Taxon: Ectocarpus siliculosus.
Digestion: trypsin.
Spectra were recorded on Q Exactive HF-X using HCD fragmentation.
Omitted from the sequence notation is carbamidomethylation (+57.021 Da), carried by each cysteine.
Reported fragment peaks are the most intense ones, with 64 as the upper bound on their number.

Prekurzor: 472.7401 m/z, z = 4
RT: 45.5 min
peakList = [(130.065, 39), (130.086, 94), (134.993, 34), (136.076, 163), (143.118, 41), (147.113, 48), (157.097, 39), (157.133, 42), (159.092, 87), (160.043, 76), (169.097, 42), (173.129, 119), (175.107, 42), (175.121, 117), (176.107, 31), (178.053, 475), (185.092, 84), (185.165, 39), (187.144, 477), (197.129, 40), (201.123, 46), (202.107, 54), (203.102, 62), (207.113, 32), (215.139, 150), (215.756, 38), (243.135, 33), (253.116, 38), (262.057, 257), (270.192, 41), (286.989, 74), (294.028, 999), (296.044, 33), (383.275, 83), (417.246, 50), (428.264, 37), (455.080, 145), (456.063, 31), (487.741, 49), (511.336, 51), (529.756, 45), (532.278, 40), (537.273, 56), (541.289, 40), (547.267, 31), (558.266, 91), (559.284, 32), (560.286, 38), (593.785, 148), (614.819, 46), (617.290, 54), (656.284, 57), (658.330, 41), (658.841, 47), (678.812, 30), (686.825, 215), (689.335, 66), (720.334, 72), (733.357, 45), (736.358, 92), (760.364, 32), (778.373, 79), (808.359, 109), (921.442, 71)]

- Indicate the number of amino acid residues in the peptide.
  Number of residues: 16.

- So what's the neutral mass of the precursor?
  Using (m/z − 1.00728) × 4, the mass is 1886.931 Da.

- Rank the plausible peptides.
  TLTTVWAGHLSDECK(me)R, fairly confident, 95%

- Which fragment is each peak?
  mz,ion
175.121,y1
808.359,y6
921.442,y7
529.756,y8^2+
558.266,y9^2+
593.785,y10^2+
686.825,y11^2+
736.358,y12^2+
215.139,b2
778.373,y13-NH3^2+
197.129,b2-H2O
187.144,a2
159.092,imm. W

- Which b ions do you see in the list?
  b2.

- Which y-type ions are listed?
  y1, y6, y7, y8, y9, y10, y11 and y12.